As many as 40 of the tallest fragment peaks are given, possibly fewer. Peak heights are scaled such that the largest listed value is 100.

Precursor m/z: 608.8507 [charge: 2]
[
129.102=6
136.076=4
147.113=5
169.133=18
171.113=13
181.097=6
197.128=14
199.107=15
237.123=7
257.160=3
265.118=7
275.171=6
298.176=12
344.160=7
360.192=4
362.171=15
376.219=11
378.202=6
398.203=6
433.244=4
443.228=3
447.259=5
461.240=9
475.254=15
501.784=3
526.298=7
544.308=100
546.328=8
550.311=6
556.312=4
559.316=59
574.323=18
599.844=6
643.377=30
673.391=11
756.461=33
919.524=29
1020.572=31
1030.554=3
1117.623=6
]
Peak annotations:
147.11	y(1)
275.17	y(2)
376.22	y(3)
447.26	y(4)
544.31	y(5)
643.38	y(6)
756.46	y(7)
919.52	y(8)
1020.57	y(9)
1117.62	y(10)
559.32	y(10)++
197.13	b(2)
298.18	b(3)
461.24	b(4)
574.32	b(5)
673.39	b(6)
129.10	y(1)-H2O
257.16	y(2)-H2O
526.30	y(5)-H2O
501.78	y(9)-H2O++
550.31	y(10)-H2O++
443.23	b(4)-H2O
556.31	b(5)-H2O
169.13	a(2)
433.24	a(4)
546.33	a(5)
599.84	precursor-H2O++
171.11	int PT-CO
181.10	int PT-H2O
199.11	int PT
237.12	int TY-CO
265.12	int TY
344.16	int PTY-H2O
360.19	int TYL-H2O
362.17	int PTY
378.20	int TYL
398.20	int PATQ
475.25	int PTYL
136.08	immonium Y
Sequence: VPTYLVPATQK (99%)
Calculated monoisotopic mass: 1215.6863 Da
Explained intensity: 99%
Bonds covered: 10 of 10
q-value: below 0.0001
Protein match: Aconitase/3-isopropylmalate dehydratase large subunit alpha/beta/alpha domain-containing protein (CHLRE_01g004500v5, A8JG03)
Taxon: Chlamydomonas reinhardtii
Precursor neutral mass: 1215.687 Da
Order not fixed by the main ion series: none

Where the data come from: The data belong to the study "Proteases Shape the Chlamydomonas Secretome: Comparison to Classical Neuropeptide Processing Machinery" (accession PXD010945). Taxonomy: Chlamydomonas reinhardtii. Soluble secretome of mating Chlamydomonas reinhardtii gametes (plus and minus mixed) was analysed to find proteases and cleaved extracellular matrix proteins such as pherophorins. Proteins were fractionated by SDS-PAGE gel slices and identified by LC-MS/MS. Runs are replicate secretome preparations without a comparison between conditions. Recorded for this sample: material: soluble secretome of mating gametes; extract: SDS-PAGE gel slice, tryptic digest. Digestion was done with trypsin. Data acquired on Orbitrap Fusion.